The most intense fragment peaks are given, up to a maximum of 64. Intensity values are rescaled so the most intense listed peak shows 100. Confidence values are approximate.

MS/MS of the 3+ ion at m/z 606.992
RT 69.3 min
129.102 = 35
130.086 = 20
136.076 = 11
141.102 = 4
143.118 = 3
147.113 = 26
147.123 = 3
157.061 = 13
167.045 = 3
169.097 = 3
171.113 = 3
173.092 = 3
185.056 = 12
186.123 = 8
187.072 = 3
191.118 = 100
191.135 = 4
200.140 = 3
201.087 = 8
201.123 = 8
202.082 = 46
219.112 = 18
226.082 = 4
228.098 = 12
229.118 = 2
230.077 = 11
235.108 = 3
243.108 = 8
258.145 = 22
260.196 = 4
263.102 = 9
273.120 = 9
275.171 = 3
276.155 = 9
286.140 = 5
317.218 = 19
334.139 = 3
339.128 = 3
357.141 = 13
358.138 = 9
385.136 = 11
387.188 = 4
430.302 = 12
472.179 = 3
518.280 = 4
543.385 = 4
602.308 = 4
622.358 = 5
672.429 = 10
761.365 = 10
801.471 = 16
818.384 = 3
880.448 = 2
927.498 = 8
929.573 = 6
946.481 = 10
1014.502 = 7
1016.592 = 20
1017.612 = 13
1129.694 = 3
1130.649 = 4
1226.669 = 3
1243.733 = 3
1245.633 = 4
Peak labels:
| m/z | ion |
|---|---|
| 147.113 | y1 +K |
| 260.196 | y2 +L |
| 317.218 | y3 +G |
| 430.302 | y4 +L |
| 543.385 | y5 +L |
| 672.429 | y6 +E |
| 801.471 | y7 +E |
| 929.573 | y8 +K |
| 1016.592 | y9 +S |
| 1243.733 | y11 +NL |
| 219.112 | b2 +AF |
| 334.139 | b3 +D |
| 129.102 | y1-H2O |
| 130.086 | y1-NH3 |
| 191.118 | a2 |
| 143.118 | int(LG-CO) |
| 171.113 | int(LG) |
| 201.123 | int(LS) |
| 202.082 | int(DN-CO) |
| 230.077 | int(DN) |
| 235.108 | int(FD-CO) |
| 243.108 | int(NQ) |
| 258.145 | int(KE) |
| 263.102 | int(FD) |
| 387.188 | int(KEE) |
| 472.179 | int(DNQN) |
First choice: AFDNQNLSKEELLGLK - near certain
Formula: C80H131N21O27
Matched intensity: 64%
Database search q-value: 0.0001
Taxon: Helicobacter pylori
Precursor neutral mass: 1817.954 Da
Residues whose order the peaks leave open: A1-F2, N4-Q5, N6-L7

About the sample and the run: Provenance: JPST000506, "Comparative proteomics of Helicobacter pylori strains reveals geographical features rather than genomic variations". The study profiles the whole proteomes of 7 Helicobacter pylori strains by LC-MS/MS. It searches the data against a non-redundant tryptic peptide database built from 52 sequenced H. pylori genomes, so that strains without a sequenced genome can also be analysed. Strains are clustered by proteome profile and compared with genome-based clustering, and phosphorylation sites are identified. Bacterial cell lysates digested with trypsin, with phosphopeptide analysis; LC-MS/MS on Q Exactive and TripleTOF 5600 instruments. Recorded for this sample: organism: Helicobacter pylori. Protein digestion was performed with trypsin.